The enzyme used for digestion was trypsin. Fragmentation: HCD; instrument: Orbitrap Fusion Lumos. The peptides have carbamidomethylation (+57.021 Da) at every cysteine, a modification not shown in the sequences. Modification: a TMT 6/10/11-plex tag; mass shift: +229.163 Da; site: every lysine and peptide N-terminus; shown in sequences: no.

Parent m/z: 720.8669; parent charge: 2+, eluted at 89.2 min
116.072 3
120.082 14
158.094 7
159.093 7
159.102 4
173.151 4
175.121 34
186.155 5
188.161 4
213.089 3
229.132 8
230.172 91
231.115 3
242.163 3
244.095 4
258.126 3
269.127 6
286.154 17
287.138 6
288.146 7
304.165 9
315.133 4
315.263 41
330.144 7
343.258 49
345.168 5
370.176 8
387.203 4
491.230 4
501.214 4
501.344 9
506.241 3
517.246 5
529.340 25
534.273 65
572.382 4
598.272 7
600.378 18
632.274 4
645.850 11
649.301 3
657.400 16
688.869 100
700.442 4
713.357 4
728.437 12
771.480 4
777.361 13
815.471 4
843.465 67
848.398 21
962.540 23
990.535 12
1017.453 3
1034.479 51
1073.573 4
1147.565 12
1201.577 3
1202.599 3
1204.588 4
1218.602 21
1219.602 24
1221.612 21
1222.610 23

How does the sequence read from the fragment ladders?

Precursor m/z = 720.8669, charge = 2+, neutral mass = 1439.719 Da.

In the y series, reading runs from the C-terminus and begins at water plus a proton (19.018):
y1 175.121: +156.103 = R
y2 304.165: +129.044 = E
y4 598.272: +294.107 = a gap that fits F + M(+15.99), or M + Y (order open)
The last y ion falls 842.45 short of MH+, which corresponds to an unresolved gap

From a start of one proton (1.007), the b ions read from the N-terminal end:
b1 343.258: +342.251 = L/I with the terminal +229.16
b2 529.340: +186.082 = W
b3 600.378: +71.038 = A
b4 657.400: +57.022 = G
b5 728.437: +71.037 = A
b6 843.465: +115.028 = D
b7 990.535: +147.070 = F
Gap from the last b ion to MH+ - H2O: 432.18 = an unresolved gap

Across the two ladders, b 990.535 to the complement of y 304.165: 147.03 = M(+15.99)

This spectrum was matched to IWAGADFM[+15.9949]ER, which has a computed mass of 1439.707 Da. Caveat: nothing in these steps tells L from I.

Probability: 0.99
Matched peaks: prec-CH4SO(2+) = 688.869, whole tag = 230.172, b6 = 843.465, y4-CH4SO = 534.273, y9-CH4SO = 1034.479, b1 = 343.258, a1 = 315.263, y1 = 175.121, b2 = 529.340, a7 = 962.540, y8-CH4SO = 848.398, b3 = 600.378, y2-H2O = 286.154, b4 = 657.400, imm. F = 120.082, y7-CH4SO = 777.361, b5 = 728.437, b7 = 990.535, y2 = 304.165, a2 = 501.344, y4 = 598.272, imm. W = 159.093, y1-NH3 = 158.094, y2-NH3 = 287.138, b8-CH4SO = 1073.573, y3-CH4SO = 387.203, a5 = 700.442, int(GAD) = 244.095, int(AGAD) = 315.133, a6 = 815.471, a3 = 572.382, y5-CH4SO = 649.301